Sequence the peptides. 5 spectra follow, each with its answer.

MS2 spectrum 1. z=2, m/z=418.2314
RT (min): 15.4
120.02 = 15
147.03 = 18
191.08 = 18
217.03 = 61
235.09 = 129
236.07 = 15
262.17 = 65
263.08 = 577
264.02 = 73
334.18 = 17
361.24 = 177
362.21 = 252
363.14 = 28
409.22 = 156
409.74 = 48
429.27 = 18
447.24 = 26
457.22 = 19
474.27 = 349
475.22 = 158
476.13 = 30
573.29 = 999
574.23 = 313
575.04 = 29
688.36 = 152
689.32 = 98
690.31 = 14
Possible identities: {"SHHLVSR": "probable, 85%"}
Matched peaks: 262.17: y2 | 334.18: a3 | 361.24: y3 | 362.21: b3 | 363.14: b3 isotope | 409.22: prec-H2O++ | 447.24: a4 | 474.27: y4

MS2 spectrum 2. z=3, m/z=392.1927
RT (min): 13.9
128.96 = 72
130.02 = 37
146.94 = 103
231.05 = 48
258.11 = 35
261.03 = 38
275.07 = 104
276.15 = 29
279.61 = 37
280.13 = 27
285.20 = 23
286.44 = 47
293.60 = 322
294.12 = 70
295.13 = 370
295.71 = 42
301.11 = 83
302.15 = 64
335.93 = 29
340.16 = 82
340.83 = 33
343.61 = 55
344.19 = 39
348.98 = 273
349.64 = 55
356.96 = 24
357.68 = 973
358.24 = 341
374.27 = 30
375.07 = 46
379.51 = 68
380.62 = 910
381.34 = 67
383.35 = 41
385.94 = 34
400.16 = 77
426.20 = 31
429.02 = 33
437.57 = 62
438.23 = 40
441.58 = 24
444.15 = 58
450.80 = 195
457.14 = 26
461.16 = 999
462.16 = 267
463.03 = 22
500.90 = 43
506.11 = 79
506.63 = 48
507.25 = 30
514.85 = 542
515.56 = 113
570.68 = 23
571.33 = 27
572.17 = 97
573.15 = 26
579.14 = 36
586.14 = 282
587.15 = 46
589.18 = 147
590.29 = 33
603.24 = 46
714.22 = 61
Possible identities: {"YHVGEQWQK": "secure, 99%"}
Matched peaks: 146.94: y1 | 275.07: y2 | 293.60: b5++ | 295.13: y4++ | 301.11: b2 | 348.98: b6-H2O++ or b6-NH3++ | 357.68: b6++ | 400.16: b3 | 444.15: y3-NH3 | 450.80: b7++ | 457.14: b4 | 461.16: y3 | 462.16: y3 isotope | 514.85: b8++ | 572.17: y4-NH3 | 573.15: y4-NH3 isotope | 586.14: b5 | 587.15: b5 isotope | 589.18: y4 | 590.29: y4 isotope | 714.22: b6

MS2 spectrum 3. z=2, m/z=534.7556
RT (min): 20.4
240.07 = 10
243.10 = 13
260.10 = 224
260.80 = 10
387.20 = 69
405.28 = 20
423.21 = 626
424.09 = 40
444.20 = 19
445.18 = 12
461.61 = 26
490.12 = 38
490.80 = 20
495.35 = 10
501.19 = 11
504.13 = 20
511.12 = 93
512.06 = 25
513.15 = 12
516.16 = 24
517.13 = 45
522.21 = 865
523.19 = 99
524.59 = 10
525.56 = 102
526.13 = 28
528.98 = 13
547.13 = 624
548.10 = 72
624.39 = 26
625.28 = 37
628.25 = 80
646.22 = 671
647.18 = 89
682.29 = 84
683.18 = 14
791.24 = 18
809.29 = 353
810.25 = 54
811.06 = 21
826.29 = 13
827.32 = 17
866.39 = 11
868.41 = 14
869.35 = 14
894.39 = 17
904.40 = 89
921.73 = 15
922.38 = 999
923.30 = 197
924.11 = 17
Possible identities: {"VTGEGCVYLQ": "secure, 99%"}
Matched peaks: 260.10: y2 | 387.20: b4 | 423.21: y3 | 424.09: y3 isotope | 444.20: b5 | 522.21: y4 | 523.19: y4 isotope | 525.56: prec-H2O++ | 547.13: b6 | 548.10: b6 isotope | 625.28: y5 | 628.25: b7-H2O | 646.22: b7 | 647.18: b7 isotope | 682.29: y6 | 683.18: y6 isotope | 809.29: b8 | 810.25: b8 isotope | 904.40: b9-H2O | 922.38: b9 | 923.30: b9 isotope

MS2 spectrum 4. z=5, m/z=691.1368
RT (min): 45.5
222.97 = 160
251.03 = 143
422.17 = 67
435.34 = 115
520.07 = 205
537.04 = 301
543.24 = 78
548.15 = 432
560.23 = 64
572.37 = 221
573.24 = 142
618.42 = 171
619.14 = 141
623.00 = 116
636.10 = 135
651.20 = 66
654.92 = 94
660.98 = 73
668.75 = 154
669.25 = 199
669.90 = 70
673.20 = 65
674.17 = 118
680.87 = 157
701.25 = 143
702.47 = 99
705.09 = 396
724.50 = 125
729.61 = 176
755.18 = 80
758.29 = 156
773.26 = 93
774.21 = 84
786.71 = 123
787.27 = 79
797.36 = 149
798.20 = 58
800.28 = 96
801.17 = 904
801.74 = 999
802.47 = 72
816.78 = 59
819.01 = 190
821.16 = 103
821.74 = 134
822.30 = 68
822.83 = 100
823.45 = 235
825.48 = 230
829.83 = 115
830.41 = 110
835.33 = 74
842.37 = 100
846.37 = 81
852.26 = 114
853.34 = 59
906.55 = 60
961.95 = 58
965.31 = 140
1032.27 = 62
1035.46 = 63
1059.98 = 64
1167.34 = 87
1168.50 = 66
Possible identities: {"YSGNDVTDISDDRFPKPPEIANGYVEHLFR": "secure, 99%"}
Matched peaks: 222.97: a2 | 251.03: b2 | 422.17: b4 | 520.07: b5-NH3 | 537.04: b5 | 572.37: y4 | 619.14: b6-NH3 | 623.00: y16+++ | 636.10: b6 | 701.25: y5 | 773.26: y13++ or b21+++ | 800.28: y6 | 801.17: y20+++ | 829.83: y21+++ | 852.26: b8 | 853.34: b8 isotope | 965.31: b9 | 1167.34: b11 | 1168.50: b11 isotope

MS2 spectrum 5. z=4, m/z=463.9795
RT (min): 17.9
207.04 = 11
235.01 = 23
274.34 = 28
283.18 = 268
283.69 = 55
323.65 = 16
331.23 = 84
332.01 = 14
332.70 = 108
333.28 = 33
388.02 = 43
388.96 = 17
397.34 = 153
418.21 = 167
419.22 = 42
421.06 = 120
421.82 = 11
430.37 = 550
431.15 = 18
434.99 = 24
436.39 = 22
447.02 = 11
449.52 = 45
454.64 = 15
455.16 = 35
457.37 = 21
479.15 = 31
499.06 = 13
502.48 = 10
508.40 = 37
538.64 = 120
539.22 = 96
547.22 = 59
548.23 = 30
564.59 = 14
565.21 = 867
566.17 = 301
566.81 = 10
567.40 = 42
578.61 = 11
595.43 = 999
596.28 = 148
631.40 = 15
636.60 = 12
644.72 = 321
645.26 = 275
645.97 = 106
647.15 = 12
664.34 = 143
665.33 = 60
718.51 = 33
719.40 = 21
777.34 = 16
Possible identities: {"HEEAHHTAYLVFSPSK": "probable, 90%"}
Matched peaks: 283.18: y5++ | 331.23: y3 | 332.70: y6++ | 397.34: b10+++ | 418.21: y4 | 419.22: y4 isotope | 430.37: b11+++ | 538.64: b9++ | 547.22: y5-H2O | 565.21: y5 | 566.17: y5 isotope | 595.43: b10++ | 644.72: b11++ | 664.34: y6 | 665.33: y6 isotope | 718.51: b12++

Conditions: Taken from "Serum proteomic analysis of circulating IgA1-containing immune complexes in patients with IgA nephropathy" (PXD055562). The material is from Homo sapiens. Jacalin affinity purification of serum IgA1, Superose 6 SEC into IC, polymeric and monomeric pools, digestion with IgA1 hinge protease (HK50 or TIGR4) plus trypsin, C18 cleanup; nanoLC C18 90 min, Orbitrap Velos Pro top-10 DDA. Protease: trypsin. Mass spectrometer used: LTQ Orbitrap Velos. Fragment masses are of low resolution, good to about 0.5 m/z.